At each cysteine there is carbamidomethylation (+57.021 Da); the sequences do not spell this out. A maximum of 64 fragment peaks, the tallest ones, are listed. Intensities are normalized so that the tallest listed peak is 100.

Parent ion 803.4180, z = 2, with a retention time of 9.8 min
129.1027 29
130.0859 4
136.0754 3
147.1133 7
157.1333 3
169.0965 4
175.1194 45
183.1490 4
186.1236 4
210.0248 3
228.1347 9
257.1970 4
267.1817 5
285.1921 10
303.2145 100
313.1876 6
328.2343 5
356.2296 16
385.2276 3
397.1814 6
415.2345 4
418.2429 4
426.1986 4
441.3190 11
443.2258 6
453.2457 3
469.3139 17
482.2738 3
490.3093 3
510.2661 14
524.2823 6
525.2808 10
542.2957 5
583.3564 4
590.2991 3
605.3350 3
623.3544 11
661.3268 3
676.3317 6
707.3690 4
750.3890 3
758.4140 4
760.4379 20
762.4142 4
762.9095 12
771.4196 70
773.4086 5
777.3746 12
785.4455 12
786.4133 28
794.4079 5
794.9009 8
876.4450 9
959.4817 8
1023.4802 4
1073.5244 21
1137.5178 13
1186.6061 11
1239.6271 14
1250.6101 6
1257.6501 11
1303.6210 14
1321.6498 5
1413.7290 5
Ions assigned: y1 175.1194 | y2 303.2145 | y3 418.2429 | y5 676.3317 | y6 777.3746 | y7 876.4450 | y8 1023.4802 | y9 1137.5178 | y10 1250.6101 | y11 1321.6498 | y11^2 661.3268 | b2 186.1236 | b3 285.1921 | b4 356.2296 | b5 469.3139 | b6 583.3564 | b8^2 415.2345 | b12 1303.6210 | y8-CH4SO 959.4817 | y9-CH4SO 1073.5244 | y10-CH4SO 1186.6061 | y11-CH4SO 1257.6501 | y13-CH4SO 1413.7290 | b2-NH3 169.0965 | b3-H2O 267.1817 | b12-CH4SO 1239.6271 | a3 257.1970 | a4 328.2343 | a5 441.3190 | prec-CH4SO^2 771.4196 | prec-H2O^2 794.4079 | prec-NH3^2 794.9009 | int IN 228.1347
Putative peptide: KGVAINM[Oxidation]VTEEDKR 0.99
Molecular formula: C66H116N20O24S | Calculated monoisotopic mass: 1604.8192 Da | Error: +1.4 ppm | Backbone bonds with an ion: 11 of 13 | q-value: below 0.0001 | Protein: Eukaryotic initiation factor 4A-I (EIF4A1, P60842) | Residues: 369-382 | Stretches of unproven order: K1-G2

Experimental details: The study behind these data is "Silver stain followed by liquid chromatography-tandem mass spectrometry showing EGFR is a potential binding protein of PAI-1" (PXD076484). The sample material stems from Homo sapiens. The sample: strain: Panc-1; material: pancreatic ductal adenocarcinoma cells; treatment: pull-down with bait Flag-PAI-1; extract: anti-Flag immunoprecipitate. Proteins were cut into peptides with trypsin. These are HCD spectra acquired on Q Exactive Plus.